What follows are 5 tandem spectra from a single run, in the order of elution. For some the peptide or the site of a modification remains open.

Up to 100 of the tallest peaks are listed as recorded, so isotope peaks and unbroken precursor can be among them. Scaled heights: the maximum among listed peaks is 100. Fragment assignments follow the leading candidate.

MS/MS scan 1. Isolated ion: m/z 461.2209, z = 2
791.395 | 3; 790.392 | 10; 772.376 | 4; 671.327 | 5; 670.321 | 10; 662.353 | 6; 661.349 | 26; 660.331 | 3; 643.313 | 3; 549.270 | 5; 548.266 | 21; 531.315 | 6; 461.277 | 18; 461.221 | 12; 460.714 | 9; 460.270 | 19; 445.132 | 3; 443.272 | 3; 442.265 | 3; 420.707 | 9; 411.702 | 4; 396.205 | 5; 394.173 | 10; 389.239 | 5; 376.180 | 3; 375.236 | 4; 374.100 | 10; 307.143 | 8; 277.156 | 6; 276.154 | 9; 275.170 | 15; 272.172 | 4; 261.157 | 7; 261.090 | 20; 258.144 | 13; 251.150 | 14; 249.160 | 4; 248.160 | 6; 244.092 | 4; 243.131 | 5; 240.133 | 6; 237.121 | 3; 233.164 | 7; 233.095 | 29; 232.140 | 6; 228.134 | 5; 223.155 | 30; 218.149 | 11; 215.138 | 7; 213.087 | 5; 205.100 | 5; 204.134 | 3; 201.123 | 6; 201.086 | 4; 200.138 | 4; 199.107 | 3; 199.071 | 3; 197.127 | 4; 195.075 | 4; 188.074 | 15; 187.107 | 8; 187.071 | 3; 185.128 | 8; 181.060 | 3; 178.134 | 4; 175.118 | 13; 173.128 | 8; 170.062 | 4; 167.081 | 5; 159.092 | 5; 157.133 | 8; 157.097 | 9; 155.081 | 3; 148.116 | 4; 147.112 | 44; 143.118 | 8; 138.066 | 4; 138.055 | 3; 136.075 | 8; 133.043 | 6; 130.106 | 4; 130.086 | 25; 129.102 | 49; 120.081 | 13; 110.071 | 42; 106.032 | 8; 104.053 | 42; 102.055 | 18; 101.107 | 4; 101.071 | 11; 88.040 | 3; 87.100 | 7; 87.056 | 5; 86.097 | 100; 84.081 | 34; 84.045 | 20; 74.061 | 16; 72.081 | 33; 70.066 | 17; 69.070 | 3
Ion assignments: 147.112 -> y1 +K; 218.149 -> y2 +A; 275.170 -> y3 +G; 548.266 -> y6 +SGE; 661.349 -> y7 +L; 790.392 -> y8 +Q(+0.98); 261.090 -> b2 +MQ(+0.98); 129.102 -> y1-18; 130.086 -> y1-17; 200.138 -> y2-18; 201.123 -> y2-17; 258.144 -> y3-17; 772.376 -> y8-18; 233.095 -> a2; 461.221 -> prec^2+; 244.092 -> internal GEG; 84.045 -> imm. E-18; 84.081 -> imm. K-17; 86.097 -> imm. L/I; 101.107 -> imm. K; 102.055 -> imm. E; 104.053 -> imm. M; 87.100 -> imm. L/I isotope; 130.106 -> y1-18 isotope; 148.116 -> y1 isotope; 549.270 -> y6 isotope; 662.353 -> y7 isotope; 791.395 -> y8 isotope
Best match: MQ(+0.98)LSGEGAK, confident, 99%
Share of listed intensity explained: 49%; Bonds covered: 6 of 8; Protein: Mitochondrial 2-oxoglutarate/malate carrier protein (Slc25a11, Q9CR62); Taxon: Mus musculus

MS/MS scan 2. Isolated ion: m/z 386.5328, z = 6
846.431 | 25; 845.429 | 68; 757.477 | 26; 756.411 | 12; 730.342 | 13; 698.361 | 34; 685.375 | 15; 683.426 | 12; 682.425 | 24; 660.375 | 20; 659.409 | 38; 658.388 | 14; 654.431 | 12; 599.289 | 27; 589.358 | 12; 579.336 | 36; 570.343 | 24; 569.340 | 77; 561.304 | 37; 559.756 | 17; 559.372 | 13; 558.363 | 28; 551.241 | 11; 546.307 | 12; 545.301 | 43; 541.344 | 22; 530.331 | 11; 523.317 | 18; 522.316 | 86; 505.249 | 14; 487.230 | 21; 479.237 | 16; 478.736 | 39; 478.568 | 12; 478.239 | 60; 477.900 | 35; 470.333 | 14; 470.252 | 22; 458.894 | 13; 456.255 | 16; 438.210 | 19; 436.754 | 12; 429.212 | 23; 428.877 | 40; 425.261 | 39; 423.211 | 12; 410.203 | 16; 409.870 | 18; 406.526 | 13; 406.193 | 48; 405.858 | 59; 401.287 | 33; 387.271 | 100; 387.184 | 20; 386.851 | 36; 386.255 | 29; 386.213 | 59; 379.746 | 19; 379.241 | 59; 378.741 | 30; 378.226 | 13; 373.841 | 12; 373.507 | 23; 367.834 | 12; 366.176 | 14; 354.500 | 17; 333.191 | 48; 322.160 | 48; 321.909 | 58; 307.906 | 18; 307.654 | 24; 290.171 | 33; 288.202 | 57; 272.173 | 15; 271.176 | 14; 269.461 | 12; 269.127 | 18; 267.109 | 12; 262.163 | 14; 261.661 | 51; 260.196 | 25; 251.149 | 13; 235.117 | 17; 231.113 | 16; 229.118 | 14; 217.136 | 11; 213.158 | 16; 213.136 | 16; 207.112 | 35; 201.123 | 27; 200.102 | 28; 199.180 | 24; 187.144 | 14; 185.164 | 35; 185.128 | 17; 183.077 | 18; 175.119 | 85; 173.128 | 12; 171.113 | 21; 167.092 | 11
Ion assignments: 175.119 -> y1 +R; 288.202 -> y2 +L; 425.261 -> y3 +H; 213.136 -> y3^2+; 522.316 -> y4 +P; 261.661 -> y4^2+; 685.375 -> y5 +Y; 756.411 -> y6 +A; 559.756 -> b8^2+; 373.507 -> b8^3+; 405.858 -> b9^3+ +P; 438.210 -> b10^3+ +P; 730.342 -> b11^2+ +F; 487.230 -> b11^3+; 271.176 -> y2-17; 551.241 -> b8-17^2+; 423.211 -> internal HER; 262.163 -> y4^2+ isotope; 373.841 -> b8^3+ isotope; 406.193 -> b9^3+ isotope; 406.526 -> b9^3+ 2nd isotope; 523.317 -> y4 isotope
Best match: SRH(+57.02)EEHERPPFVAYPHLR, tentative, 55% / SRHEEH(+57.02)ERPPFVAYPHLR, doubtful, 15% / something else, doubtful, 30%
The fragments leave the site open.

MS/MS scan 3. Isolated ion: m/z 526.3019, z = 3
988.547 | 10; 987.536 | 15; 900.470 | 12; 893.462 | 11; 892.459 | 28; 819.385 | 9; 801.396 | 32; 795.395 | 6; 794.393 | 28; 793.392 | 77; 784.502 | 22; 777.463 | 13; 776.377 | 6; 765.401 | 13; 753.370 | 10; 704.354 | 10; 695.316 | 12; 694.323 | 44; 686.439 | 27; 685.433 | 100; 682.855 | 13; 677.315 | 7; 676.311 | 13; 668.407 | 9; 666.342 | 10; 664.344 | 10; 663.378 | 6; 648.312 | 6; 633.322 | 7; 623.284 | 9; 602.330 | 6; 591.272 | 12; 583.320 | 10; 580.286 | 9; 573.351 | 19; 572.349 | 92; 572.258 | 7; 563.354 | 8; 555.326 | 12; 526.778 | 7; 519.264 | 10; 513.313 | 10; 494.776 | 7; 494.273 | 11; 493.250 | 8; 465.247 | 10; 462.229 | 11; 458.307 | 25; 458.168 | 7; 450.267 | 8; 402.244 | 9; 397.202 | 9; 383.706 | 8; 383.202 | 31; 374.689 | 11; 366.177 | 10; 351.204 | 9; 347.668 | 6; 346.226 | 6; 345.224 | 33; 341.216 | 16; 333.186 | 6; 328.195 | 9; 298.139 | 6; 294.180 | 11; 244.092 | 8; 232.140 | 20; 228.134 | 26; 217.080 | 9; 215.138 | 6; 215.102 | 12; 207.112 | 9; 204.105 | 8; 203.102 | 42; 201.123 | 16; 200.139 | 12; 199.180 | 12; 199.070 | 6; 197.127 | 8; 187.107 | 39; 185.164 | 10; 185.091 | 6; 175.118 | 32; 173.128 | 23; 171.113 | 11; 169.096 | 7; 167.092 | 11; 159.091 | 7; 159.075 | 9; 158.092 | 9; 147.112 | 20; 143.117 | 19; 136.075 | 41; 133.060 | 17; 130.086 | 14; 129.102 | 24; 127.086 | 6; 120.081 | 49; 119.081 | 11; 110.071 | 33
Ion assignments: 175.118 -> y1 +R; 232.140 -> y2 +G; 345.224 -> y3 +I; 458.307 -> y4 +L; 572.349 -> y5 +N; 685.433 -> y6 +I; 784.502 -> y7 +V; 228.134 -> b2 +(+57.02)-AV; 493.250 -> b4 +QH; 580.286 -> b5 +S; 694.323 -> b6 +N; 347.668 -> b6^2+; 793.392 -> b7 +V; 397.202 -> b7^2+; 892.459 -> b8 +V; 158.092 -> y1-17; 555.326 -> y5-17; 668.407 -> y6-17; 676.311 -> b6-18; 987.536 -> b9-18; 494.273 -> b9-18^2+; 200.139 -> a2; 328.195 -> a3; 765.401 -> a7; 143.117 -> internal IG-28; 171.113 -> internal IG; 341.216 -> internal INL; 110.071 -> imm. H; 346.226 -> y3 isotope; 494.776 -> b9-18^2+ isotope; 573.351 -> y5 isotope; 677.315 -> b6-18 isotope; 686.439 -> y6 isotope; 794.393 -> b7 isotope; 795.395 -> b7 2nd isotope; 893.462 -> b8 isotope; 988.547 -> b9-18 isotope
Best match: (+57.02)-AVQHSNVVINLIGR, leaning, 80% / AVQH(+57.02)SNVVINLIGR, doubtful, 10% / something else, doubtful, 10%
The fragments leave the site open.
Protein: NADH dehydrogenase [ubiquinone] 1 alpha subcomplex subunit 9, mitochondrial (Ndufa9, Q9DC69); Taxon: Mus musculus

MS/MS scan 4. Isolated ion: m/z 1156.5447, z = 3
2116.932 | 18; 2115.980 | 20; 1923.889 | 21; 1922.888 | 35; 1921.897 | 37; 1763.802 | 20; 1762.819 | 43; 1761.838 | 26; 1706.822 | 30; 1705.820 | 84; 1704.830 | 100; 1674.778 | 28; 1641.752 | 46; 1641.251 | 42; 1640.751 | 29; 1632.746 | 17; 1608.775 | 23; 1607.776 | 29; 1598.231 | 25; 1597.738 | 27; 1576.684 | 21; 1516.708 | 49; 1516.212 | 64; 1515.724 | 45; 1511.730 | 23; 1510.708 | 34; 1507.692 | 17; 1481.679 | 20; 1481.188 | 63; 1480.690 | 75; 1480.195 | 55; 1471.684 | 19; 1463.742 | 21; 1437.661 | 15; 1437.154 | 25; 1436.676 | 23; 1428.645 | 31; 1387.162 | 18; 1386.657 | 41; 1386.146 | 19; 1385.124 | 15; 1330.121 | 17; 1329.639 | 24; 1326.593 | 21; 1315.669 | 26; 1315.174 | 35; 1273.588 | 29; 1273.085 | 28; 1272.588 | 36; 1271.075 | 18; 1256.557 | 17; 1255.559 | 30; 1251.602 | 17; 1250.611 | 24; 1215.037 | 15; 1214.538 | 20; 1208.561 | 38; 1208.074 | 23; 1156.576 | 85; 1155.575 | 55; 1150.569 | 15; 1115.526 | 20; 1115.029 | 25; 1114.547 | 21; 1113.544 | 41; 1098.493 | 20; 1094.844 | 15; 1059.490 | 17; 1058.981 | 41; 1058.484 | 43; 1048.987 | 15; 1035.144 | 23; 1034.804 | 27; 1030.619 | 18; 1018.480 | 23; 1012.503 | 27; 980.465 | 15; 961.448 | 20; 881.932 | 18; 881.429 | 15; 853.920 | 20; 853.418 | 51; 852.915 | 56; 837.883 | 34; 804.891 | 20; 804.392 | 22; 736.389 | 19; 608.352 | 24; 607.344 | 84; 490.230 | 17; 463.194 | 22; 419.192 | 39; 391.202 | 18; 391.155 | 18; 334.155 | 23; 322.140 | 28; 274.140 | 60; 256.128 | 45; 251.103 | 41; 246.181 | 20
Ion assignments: 980.465 -> y8; 1214.538 -> y10 +YA; 1921.897 -> y17; 961.448 -> y17^2+; 1385.124 -> y26^2+; 1208.561 -> b23^2+; 1922.888 -> y17 isotope; 1923.889 -> y17 2nd isotope
Best match: IGLEERSSMASSPISSISADSFYADIDHHTSR via the M+1 peak, doubtful, 30% / GC(+57.02)SWLGDVAARVWTC(+57.02)IC(+57.02)VHMC(+57.02)GRGAFSVVR, doubtful, 10% / something else, tentative, 60%
Different peptides fit this precursor.

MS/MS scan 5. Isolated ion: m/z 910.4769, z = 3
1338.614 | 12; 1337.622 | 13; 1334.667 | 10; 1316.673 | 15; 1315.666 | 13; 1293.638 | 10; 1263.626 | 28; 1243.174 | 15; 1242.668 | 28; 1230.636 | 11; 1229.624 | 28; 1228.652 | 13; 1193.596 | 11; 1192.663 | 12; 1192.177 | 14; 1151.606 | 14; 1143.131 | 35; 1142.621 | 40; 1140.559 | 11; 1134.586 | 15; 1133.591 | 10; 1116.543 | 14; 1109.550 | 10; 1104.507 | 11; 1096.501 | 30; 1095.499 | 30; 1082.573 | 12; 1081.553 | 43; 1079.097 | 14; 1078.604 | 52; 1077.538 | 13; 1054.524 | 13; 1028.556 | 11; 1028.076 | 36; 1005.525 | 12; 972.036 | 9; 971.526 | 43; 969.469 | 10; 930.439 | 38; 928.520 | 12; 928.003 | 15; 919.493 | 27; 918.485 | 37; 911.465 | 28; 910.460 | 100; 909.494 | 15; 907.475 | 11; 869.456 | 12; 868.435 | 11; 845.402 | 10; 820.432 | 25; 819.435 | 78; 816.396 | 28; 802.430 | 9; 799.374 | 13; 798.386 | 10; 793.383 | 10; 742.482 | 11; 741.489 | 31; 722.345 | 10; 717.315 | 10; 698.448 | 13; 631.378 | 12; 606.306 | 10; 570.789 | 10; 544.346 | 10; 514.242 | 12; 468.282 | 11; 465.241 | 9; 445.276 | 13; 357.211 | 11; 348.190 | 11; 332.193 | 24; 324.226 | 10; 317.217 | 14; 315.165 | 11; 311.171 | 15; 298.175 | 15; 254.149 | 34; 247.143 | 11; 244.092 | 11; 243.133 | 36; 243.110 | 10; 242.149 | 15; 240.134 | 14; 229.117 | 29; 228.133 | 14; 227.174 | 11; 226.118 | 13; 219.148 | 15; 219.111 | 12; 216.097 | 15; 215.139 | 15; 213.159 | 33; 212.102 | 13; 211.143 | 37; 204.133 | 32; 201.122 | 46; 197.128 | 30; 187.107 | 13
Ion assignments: 204.133 -> y2 +GK; 332.193 -> y3 +Q; 445.276 -> y4 +L; 544.346 -> y5 +V; 631.378 -> y6 +S; 1315.666 -> y12; 1005.525 -> y20^2+; 213.159 -> b2 +VL; 717.315 -> b6; 816.396 -> b7 +V; 930.439 -> b9 +GG; 1140.559 -> b11 +PI; 187.107 -> y2-17; 315.165 -> y3-17; 918.485 -> y18-18^2+; 798.386 -> b7-18; 799.374 -> b7-17; 1193.596 -> b12-18; 1316.673 -> y12 isotope
Best match: VLC(+57.02)DQTVGGPIALSAFYVGM(+15.99)SVLQGK via the M+3 peak, fairly confident, 85% / VLC(+57.02)DQTVGGP(+15.99)IALSAFYVGMSVLQGK via the M+3 peak, doubtful, 5%
The fragments leave the site open.
Share of listed intensity explained: 18%; Bonds covered: 11 of 25; Protein: Mpv17-like protein (Mpv17l, Q99MS3); Taxon: Mus musculus

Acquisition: In terms of species, the sample is from Mus musculus. Recorded for this sample: genotype: wild type. Digestion of the proteins employed trypsin. The peptide ions were fragmented by HCD; the mass spectrometer was Q Exactive Plus.